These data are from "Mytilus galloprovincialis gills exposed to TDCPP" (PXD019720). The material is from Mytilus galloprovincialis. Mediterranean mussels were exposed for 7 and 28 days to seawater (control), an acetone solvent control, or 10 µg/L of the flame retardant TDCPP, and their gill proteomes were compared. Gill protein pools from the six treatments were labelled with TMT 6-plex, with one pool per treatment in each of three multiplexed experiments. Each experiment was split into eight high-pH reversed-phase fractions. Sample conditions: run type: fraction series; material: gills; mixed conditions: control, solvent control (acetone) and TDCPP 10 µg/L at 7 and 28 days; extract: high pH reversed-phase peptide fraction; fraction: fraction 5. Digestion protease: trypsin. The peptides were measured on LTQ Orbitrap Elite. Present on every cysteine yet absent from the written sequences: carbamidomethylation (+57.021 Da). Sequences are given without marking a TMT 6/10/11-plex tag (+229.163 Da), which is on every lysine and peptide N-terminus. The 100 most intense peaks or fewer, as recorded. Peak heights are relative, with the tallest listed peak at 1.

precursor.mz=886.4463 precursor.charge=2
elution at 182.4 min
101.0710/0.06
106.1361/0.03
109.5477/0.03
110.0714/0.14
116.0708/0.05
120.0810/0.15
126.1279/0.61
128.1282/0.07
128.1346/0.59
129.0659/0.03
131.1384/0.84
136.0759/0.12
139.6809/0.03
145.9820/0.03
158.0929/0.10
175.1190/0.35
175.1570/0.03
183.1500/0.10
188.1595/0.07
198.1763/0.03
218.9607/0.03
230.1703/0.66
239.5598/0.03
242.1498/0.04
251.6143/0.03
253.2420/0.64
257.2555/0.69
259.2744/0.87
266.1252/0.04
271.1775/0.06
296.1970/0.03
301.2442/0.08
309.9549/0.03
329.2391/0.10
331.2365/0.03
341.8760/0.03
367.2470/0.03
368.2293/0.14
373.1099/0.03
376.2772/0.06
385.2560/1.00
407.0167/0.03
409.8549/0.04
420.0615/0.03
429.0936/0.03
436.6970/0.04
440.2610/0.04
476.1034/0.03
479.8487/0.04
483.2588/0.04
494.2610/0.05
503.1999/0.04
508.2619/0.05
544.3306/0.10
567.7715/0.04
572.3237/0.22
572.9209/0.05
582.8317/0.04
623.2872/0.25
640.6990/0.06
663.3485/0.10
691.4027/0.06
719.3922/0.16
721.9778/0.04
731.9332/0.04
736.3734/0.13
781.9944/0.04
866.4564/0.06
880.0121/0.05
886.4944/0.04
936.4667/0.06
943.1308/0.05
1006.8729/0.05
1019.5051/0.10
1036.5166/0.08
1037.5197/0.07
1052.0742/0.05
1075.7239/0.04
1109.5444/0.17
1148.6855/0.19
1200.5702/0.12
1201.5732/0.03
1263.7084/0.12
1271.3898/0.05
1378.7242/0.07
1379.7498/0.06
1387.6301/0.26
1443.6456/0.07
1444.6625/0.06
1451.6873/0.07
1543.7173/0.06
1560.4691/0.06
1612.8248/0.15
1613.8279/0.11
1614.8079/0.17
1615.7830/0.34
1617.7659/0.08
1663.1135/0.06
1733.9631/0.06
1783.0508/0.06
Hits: {"VNEFFQDYDPLR": 0.99}
Modified residues: only the fixed ones
Calculated mass: 1770.8780 Da
Error: +0.0 ppm
Share of listed intensity explained: 49%
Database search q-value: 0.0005
Measured neutral mass: 1770.878 Da
Marked peaks:
| m/z | ion |
|---|---|
| 101.0710 | immonium Q |
| 120.0810 | immonium F |
| 126.1279 | reporter ion |
| 128.1282 | reporter ion |
| 128.1346 | reporter ion |
| 131.1384 | reporter ion |
| 136.0759 | immonium Y |
| 158.0929 | y1-NH3 |
| 175.1190 | y1 |
| 230.1703 | tag ion |
| 271.1775 | y2-NH3 |
| 301.2442 | a1 |
| 329.2391 | b1 |
| 367.2470 | y3-H2O |
| 368.2293 | y3-NH3 |
| 385.2560 | y3 |
| 483.2588 | y4-NH3 |
| 544.3306 | a3 |
| 572.3237 | b3 |
| 663.3485 | y5 |
| 719.3922 | b4 |
| 866.4564 | b5 |
| 1109.5444 | b7 |
| 1200.5702 | y9 |
| 1201.5732 | y9 iso1 |
| 1387.6301 | b9 |
| 1443.6456 | y11 |